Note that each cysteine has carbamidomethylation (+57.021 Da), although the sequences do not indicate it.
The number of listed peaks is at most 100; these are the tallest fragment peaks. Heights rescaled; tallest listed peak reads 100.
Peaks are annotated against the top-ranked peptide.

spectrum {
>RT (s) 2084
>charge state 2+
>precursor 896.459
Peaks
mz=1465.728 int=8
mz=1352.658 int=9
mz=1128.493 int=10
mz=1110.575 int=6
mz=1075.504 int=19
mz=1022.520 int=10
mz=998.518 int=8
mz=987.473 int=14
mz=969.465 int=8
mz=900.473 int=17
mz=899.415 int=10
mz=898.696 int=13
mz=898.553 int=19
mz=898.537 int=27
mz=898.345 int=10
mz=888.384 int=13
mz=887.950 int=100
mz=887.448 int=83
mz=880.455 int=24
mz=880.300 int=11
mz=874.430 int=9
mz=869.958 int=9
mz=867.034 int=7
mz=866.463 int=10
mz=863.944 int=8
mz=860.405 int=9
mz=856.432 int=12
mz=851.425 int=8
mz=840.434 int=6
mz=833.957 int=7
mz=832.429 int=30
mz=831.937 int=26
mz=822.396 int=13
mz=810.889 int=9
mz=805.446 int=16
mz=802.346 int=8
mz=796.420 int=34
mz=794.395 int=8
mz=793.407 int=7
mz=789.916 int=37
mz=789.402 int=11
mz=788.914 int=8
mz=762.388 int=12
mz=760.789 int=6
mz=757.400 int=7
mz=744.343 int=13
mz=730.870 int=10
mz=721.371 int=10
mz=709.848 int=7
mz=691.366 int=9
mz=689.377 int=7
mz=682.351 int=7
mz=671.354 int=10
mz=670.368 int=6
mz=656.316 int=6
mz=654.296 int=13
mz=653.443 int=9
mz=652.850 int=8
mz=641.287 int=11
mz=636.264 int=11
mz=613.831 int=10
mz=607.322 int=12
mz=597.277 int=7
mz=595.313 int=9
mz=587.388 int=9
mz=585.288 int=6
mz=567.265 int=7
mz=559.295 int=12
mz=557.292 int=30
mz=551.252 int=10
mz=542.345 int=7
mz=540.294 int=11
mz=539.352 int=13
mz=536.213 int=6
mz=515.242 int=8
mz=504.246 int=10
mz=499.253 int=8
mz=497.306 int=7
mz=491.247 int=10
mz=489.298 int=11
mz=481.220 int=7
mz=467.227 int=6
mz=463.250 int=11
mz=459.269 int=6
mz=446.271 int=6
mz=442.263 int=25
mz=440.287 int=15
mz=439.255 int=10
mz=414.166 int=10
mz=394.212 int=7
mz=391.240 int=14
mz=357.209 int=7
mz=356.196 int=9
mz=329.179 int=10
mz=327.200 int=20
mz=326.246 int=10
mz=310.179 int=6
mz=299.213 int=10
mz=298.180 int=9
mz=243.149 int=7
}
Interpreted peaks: y8 at 805.446, y15^2 at 796.420, y16^2 at 831.937, b3 at 329.179, b4 at 442.263, b5 at 557.292, b8 at 856.432, b9 at 987.473, y8-18^2 at 394.212, b6-17 at 597.277, b9-18 at 969.465, p-18^2 at 887.448, p-17^2 at 887.950, int KID at 357.209
Best hit: EAKIDGELMSSLGNSIK (0.90)
Molecular formula: C75H130N20O28S | Source protein: GldL (BB050_00768, A0A1G5KD82) | Position in protein: 106-122

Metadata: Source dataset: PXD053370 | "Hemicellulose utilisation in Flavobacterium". Source species: Flavobacterium sp. F52. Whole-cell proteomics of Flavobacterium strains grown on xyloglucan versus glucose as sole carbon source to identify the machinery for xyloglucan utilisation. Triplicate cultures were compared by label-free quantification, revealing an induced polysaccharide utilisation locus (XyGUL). Experimental condition: material: whole cells; medium: minimal A medium with glucose. Enzyme used for proteolysis: trypsin. Note that the instrument was Orbitrap Fusion.